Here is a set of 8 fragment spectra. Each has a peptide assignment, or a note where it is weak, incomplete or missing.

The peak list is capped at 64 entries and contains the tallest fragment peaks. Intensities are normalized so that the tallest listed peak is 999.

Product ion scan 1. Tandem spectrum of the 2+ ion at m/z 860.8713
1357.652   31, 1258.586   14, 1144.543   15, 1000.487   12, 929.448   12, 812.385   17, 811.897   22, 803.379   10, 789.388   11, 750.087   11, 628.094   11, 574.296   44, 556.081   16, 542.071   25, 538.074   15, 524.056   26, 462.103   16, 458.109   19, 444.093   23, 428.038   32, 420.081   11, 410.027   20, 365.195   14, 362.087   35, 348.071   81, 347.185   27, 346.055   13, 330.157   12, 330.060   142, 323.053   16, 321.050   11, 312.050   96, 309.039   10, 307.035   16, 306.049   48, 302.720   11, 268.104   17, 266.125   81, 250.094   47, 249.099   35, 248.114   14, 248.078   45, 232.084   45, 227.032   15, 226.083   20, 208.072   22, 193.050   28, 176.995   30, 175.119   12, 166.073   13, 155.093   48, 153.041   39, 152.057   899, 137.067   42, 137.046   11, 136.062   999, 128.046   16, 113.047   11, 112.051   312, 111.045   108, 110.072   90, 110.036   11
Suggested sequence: HQVNGSAS[+79.9663]AGASPSGTGR
Certainty: 75%
Other possibilities: HQVNGSASAGAS[+79.9663]PSGTGR (prob. 10%); HQVNGS[+79.9663]ASAGASPSGTGR (prob. 5%)
The peaks do not settle the modification site.
Precursor neutral mass: 1719.728 Da
Matched peaks (top candidate): 110.072 -> immonium H, 175.119 -> y(1), 248.114 -> b(2)-H2O, 249.099 -> b(2)-NH3, 266.125 -> b(2), 347.185 -> b(3)-H2O, 365.195 -> b(3), 574.296 -> y(6), 789.388 -> y(9), 811.897 -> p-H3PO4(2+), 929.448 -> y(11)-H3PO4, 1000.487 -> y(12)-H3PO4, 1144.543 -> y(14)-H3PO4, 1258.586 -> y(15)-H3PO4, 1357.652 -> y(16)-H3PO4

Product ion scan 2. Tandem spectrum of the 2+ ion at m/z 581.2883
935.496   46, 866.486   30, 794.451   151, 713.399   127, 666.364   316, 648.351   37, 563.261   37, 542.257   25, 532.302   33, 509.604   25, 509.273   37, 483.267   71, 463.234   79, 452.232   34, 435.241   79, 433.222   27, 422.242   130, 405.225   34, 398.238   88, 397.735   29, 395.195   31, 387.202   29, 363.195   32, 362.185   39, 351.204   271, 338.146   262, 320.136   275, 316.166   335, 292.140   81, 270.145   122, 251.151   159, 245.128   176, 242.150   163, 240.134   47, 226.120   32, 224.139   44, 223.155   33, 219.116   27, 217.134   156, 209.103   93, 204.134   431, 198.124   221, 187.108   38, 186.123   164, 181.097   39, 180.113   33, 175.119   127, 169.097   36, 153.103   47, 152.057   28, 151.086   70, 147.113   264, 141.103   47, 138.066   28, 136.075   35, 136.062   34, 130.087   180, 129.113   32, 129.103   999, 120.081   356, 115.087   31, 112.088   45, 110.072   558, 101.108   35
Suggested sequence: KS[+79.9663]SLPFAFGK
Certainty: 95%
Other possibilities: KSS[+79.9663]LPFAFGK (prob. 5%)
The peaks do not settle the modification site.
Explained intensity: 54%; Bond coverage: 6 of 9; Precursor neutral mass: 1160.562 Da
Matched peaks (top candidate): 101.108 -> a(1), 120.081 -> immonium F, 129.103 -> y(1)-H2O, 130.087 -> y(1)-NH3, 147.113 -> y(1), 186.123 -> y(2)-H2O, 187.108 -> y(2)-NH3, 198.124 -> b(2)-H3PO4, 204.134 -> y(2), 316.166 -> int(PFA), 351.204 -> y(3), 398.238 -> b(4)-H3PO4, 422.242 -> y(4), 463.234 -> int(PFAF), 532.302 -> p-H3PO4(2+), 666.364 -> y(6), 713.399 -> b(7)-H3PO4, 866.486 -> y(8), 935.496 -> y(9)-H3PO4

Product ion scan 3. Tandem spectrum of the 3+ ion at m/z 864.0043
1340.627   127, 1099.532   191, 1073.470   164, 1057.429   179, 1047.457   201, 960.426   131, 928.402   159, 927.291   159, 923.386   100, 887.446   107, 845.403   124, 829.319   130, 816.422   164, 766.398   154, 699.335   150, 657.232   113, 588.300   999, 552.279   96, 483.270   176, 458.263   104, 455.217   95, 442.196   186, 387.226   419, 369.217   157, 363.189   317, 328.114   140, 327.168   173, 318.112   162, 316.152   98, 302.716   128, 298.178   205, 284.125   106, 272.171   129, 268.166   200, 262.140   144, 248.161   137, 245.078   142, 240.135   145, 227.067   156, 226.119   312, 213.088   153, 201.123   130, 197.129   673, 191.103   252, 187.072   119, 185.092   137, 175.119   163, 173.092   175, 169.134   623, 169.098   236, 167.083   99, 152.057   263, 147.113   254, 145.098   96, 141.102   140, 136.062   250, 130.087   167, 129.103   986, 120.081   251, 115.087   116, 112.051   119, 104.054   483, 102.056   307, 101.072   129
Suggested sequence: TAVS[+79.9663]EDEDVEMADASDEQPQTDK
Certainty: 95%
Other possibilities: none
Explained intensity: 43%; Bond coverage: 9 of 22; Precursor neutral mass: 2588.991 Da
Matched peaks: 101.072 -> immonium Q, 102.056 -> immonium E, 104.054 -> immonium M, 129.103 -> y(1)-H2O, 130.087 -> y(1)-NH3, 145.098 -> a(2), 147.113 -> y(1), 173.092 -> b(2), 262.140 -> y(2), 318.112 -> int(MAD), 327.168 -> int(PQT), 363.189 -> y(3), 442.196 -> int(PQTD), 588.300 -> y(5), 699.335 -> y(6)-NH3, 829.319 -> b(8)-H3PO4, 845.403 -> y(7), 927.291 -> b(8), 928.402 -> b(9)-H3PO4, 960.426 -> y(8), 1047.457 -> y(9), 1057.429 -> b(10)-H3PO4

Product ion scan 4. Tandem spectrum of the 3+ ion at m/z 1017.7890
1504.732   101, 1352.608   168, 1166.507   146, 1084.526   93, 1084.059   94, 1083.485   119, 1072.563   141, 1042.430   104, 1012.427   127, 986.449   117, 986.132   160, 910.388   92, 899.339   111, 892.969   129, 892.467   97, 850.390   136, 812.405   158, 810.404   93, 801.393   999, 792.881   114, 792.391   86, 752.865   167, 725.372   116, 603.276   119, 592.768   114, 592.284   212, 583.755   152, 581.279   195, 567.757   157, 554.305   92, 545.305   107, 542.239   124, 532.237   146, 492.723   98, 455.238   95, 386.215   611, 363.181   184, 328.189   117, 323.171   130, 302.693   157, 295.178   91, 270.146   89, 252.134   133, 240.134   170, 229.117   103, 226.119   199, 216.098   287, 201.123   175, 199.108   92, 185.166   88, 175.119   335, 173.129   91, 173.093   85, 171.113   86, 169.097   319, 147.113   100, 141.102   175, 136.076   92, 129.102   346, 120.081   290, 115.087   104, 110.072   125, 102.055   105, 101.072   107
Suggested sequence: MSADHYHGIATPAPPGAGGPQQSGNVS[+79.9663]PGGR
Certainty: 90%
Other possibilities: none
Explained intensity: 59%; Bond coverage: 9 of 30; Precursor neutral mass: 3050.345 Da
Matched peaks: 101.072 -> immonium Q, 110.072 -> immonium H, 136.076 -> immonium Y, 141.102 -> int(PA-CO), 169.097 -> int(PA), 171.113 -> int(GI), 173.093 -> int(AT), 175.119 -> y(1), 199.108 -> int(TP), 216.098 -> int(QS), 226.119 -> int(PQ), 252.134 -> int(PPG), 270.146 -> int(ATP), 323.171 -> int(APPG), 363.181 -> y(8)-H3PO4(2+), 386.215 -> y(4), 455.238 -> y(5)-H3PO4, 542.239 -> b(10)(2+), 554.305 -> y(6)-H3PO4, 583.755 -> y(11)(2+), 592.768 -> b(11)(2+), 725.372 -> y(8)-H3PO4, 752.865 -> y(17)-H3PO4(2+), 801.393 -> y(18)-H3PO4(2+), 812.405 -> y(9)-H3PO4, 850.390 -> y(18)(2+), 899.339 -> b(8), 910.388 -> y(9), 1012.427 -> b(9), 1083.485 -> b(10), 1166.507 -> y(11), 1352.608 -> b(13), 1504.732 -> y(17)-H3PO4

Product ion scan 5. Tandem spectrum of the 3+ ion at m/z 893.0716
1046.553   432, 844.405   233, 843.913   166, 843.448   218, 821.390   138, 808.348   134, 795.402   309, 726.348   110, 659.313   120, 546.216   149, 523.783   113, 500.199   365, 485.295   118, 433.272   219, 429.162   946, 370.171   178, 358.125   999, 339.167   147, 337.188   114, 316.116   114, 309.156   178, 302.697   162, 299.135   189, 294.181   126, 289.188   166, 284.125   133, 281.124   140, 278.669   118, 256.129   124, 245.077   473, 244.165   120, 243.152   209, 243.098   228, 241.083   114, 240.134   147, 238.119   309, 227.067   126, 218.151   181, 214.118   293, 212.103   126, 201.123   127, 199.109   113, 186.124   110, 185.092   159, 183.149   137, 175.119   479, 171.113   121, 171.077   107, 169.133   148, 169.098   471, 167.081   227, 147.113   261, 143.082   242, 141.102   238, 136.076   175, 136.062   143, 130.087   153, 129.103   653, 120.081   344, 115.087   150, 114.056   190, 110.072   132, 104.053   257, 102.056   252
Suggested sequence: [+42.0106]-AEDAAAS[+79.9663]PAPASTPSNAPADFDLVAAK
Certainty: 60%
Other possibilities: [+42.0106]-AEDAAASPAPAST[+79.9663]PSNAPADFDLVAAK (prob. 10%); [+42.0106]-AEDAAASPAPASTPS[+79.9663]NAPADFDLVAAK (prob. 10%); [+42.0106]-AEDAAASPAPAS[+79.9663]TPSNAPADFDLVAAK (prob. 5%)
The peaks do not settle the modification site.
Precursor neutral mass: 2676.193 Da
Matched peaks (top candidate): 102.056 -> immonium E, 114.056 -> b(1), 120.081 -> immonium F, 129.103 -> y(1)-H2O, 130.087 -> y(1)-NH3, 147.113 -> y(1), 201.123 -> y(2)-NH3, 214.118 -> int(AAA), 218.151 -> y(2), 238.119 -> int(PAS-H2O), 240.134 -> int(APA), 243.098 -> b(2), 256.129 -> int(PAS), 281.124 -> int(PSN-H2O), 284.125 -> int(PAD), 289.188 -> y(3), 299.135 -> int(PSN), 316.116 -> int(EDA), 337.188 -> int(PAPA), 358.125 -> b(3), 370.171 -> int(PSNA), 429.162 -> b(4), 500.199 -> b(5), 523.783 -> y(10)(2+), 808.348 -> b(9)-H3PO4, 1046.553 -> y(10)

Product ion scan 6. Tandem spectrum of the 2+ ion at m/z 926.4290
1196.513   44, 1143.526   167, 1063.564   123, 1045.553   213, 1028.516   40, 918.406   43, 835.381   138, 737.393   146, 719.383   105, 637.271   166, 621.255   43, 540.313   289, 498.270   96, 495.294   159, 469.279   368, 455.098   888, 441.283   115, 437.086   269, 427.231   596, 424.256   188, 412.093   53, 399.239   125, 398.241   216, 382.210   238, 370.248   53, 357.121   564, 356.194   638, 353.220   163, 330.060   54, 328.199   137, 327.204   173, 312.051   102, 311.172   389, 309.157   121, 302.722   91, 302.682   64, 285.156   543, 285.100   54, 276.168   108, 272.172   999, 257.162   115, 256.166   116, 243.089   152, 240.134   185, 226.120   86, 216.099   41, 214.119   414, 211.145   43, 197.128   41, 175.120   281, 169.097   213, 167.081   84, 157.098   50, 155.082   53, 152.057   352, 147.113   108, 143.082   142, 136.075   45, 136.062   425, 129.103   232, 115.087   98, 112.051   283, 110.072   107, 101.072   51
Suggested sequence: AAAAAALAPQT[+79.9663]PTPST[+79.9663]PR
Certainty: 75%
Other possibilities: AAAAAALAPQT[+79.9663]PTPS[+79.9663]TPR (prob. 10%)
The peaks do not settle the modification site.
Precursor neutral mass: 1850.843 Da
Matched peaks (top candidate): 101.072 -> immonium Q, 115.087 -> a(2), 143.082 -> b(2), 175.120 -> y(1), 214.119 -> b(3), 256.166 -> int(AAL), 257.162 -> a(4), 272.172 -> y(2), 285.156 -> b(4), 327.204 -> int(AAAL), 328.199 -> a(5), 353.220 -> int(ALAP), 356.194 -> b(5), 399.239 -> a(6), 427.231 -> b(6), 540.313 -> b(7), 621.255 -> y(10)(2+), 637.271 -> y(5), 737.393 -> y(7)-H3PO4, 835.381 -> y(7), 918.406 -> y(8)-H3PO4, 1143.526 -> y(10)-H3PO4

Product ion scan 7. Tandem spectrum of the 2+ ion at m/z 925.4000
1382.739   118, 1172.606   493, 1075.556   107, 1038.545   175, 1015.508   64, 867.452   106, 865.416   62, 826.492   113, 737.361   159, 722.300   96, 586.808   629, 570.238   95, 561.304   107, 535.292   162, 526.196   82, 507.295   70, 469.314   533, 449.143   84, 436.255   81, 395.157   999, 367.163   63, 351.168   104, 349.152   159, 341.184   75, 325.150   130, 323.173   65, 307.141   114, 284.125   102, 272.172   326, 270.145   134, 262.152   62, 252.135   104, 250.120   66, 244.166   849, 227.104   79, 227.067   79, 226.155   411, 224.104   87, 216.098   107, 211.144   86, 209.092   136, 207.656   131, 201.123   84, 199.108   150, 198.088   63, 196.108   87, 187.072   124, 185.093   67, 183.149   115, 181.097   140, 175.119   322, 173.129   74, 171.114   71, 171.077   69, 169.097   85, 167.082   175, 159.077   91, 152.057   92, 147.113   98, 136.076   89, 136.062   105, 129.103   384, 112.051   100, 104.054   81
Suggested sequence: EPADMST[+79.9663]PELDDPKPK
Certainty: 60%
Other possibilities: EPADMS[+79.9663]TPELDDPKPK (prob. 25%)
The peaks do not settle the modification site.
Precursor neutral mass: 1848.785 Da
Matched peaks (top candidate): 104.054 -> immonium M, 129.103 -> y(1)-H2O, 147.113 -> y(1), 199.108 -> a(2), 209.092 -> b(2)-H2O, 226.155 -> y(2)-H2O, 227.104 -> b(2), 244.166 -> y(2), 270.145 -> a(3), 284.125 -> int(PAD), 341.184 -> int(DPK), 395.157 -> b(4)-H2O, 469.314 -> y(4), 526.196 -> b(5)-H2O, 570.238 -> int(PELDD), 1038.545 -> y(9)

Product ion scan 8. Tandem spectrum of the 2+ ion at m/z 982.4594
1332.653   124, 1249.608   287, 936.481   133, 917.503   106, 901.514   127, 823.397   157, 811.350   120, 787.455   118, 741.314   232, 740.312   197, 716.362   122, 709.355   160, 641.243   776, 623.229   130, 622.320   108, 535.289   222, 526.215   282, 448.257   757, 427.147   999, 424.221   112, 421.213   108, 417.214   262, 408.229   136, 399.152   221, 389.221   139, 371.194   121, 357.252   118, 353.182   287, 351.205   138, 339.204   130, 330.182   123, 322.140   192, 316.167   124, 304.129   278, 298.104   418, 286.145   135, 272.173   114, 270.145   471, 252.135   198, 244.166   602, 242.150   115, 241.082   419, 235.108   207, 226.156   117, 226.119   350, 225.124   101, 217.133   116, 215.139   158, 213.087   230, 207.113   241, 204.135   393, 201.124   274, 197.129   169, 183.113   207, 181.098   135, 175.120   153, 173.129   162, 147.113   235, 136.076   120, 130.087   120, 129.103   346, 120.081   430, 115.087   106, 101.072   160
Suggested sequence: ISSFVT[+79.9663]PTDLNSSSPFGK
Certainty: 98%
Other possibilities: none
Explained intensity: 38%; Bond coverage: 11 of 17; Precursor neutral mass: 1962.904 Da
Matched peaks: 120.081 -> immonium F, 129.103 -> y(1)-H2O, 130.087 -> y(1)-NH3, 147.113 -> y(1), 173.129 -> a(2), 183.113 -> b(2)-H2O, 201.124 -> b(2), 204.135 -> y(2), 270.145 -> b(3)-H2O, 304.129 -> int(SSF-H2O), 322.140 -> int(SSF), 351.205 -> y(3), 417.214 -> b(4)-H2O, 448.257 -> y(4), 535.289 -> y(5), 622.320 -> y(6), 709.355 -> y(7), 716.362 -> y(14)-H3PO4(2+), 823.397 -> y(8), 936.481 -> y(9), 1249.608 -> y(12), 1332.653 -> y(13)-H3PO4

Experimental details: The sample under study is from Neurospora crassa. Digestion protease: trypsin. Instrument: Q Exactive.